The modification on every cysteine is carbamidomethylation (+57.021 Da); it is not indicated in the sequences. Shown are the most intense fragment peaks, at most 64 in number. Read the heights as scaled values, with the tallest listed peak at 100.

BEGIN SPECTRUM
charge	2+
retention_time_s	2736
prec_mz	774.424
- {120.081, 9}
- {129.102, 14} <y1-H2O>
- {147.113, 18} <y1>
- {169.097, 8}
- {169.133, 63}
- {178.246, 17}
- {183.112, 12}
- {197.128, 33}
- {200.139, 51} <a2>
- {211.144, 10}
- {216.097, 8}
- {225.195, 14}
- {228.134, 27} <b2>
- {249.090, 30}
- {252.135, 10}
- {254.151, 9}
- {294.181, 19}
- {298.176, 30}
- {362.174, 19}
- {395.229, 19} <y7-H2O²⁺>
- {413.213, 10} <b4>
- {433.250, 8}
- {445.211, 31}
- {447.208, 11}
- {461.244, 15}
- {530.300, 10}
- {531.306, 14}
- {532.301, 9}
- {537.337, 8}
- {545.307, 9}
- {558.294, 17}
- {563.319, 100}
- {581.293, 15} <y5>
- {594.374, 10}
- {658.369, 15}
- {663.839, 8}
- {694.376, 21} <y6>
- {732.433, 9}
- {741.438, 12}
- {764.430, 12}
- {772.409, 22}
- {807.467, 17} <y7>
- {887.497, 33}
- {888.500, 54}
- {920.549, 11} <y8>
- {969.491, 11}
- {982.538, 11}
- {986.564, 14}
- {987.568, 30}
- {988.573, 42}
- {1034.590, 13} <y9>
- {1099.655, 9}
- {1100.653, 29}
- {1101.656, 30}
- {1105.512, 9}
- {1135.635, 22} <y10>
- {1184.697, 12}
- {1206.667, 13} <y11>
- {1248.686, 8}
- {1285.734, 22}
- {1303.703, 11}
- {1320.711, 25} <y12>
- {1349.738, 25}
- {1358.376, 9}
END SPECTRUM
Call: NLNATNLILYEAAK
Match confidence: 0.99
Chemical formula: C69H114N18O22
Theoretical neutral mass: 1546.8355 Da
Backbone bonds with an ion: 9 of 13
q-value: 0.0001
Measured neutral mass: 1546.833 Da
Order not fixed by the main ion series: N1-L2, Y10-A13

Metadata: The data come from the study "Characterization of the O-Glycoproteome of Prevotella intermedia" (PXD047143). The sample originates from Prevotella intermedia ATCC 25611 = DSM 20706. Experimental condition: strain: ATCC 25611. Protein digestion was performed with trypsin. The data come from Orbitrap Fusion Lumos.